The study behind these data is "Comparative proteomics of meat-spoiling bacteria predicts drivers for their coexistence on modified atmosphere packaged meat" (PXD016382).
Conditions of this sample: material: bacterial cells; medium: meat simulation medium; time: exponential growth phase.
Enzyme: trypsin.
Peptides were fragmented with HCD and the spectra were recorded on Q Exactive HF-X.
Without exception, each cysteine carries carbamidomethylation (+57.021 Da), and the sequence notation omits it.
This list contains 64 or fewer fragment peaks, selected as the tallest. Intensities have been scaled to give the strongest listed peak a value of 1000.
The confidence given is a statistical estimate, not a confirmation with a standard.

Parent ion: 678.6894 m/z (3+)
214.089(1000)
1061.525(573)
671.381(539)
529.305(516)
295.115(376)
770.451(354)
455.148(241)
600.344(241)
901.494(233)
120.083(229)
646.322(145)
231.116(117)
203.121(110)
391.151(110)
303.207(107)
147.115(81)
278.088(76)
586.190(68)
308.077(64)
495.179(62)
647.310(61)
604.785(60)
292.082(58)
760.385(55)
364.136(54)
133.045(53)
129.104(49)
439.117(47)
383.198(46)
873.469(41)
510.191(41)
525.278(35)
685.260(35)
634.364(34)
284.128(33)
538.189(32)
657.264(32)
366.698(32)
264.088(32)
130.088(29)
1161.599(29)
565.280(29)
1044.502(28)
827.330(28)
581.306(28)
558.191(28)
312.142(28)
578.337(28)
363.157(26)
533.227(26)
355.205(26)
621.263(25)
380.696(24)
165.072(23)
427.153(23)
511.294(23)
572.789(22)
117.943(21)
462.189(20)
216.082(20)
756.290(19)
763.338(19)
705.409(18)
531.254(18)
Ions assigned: 147.115 = y(1), 634.364 = y(5), 705.409 = y(6), 1161.599 = y(10), 581.306 = y(10) 2+, 760.385 = b(7), 380.696 = b(7) 2+, 873.469 = b(8), 129.104 = y(1)-H2O, 130.088 = y(1)-NH3, 572.789 = y(10)-NH3 2+, 284.128 = b(3)-H2O
Likeliest peptide: VSDHHAIIPTEEAPNYLK - 60%
Neutral mass: 2033.046 Da
Looks chimeric with: FM(ox)CMVAAPEGVK, charge 2, m/z 678.32; its peaks: 295.115 = b(2), 303.207 = y(3), 455.148 = b(3), 529.305 = y(5), 586.190 = b(4), 600.344 = y(6), 671.381 = y(7), 685.260 = b(5), 770.451 = y(8), 901.494 = y(9), 1061.525 = y(10)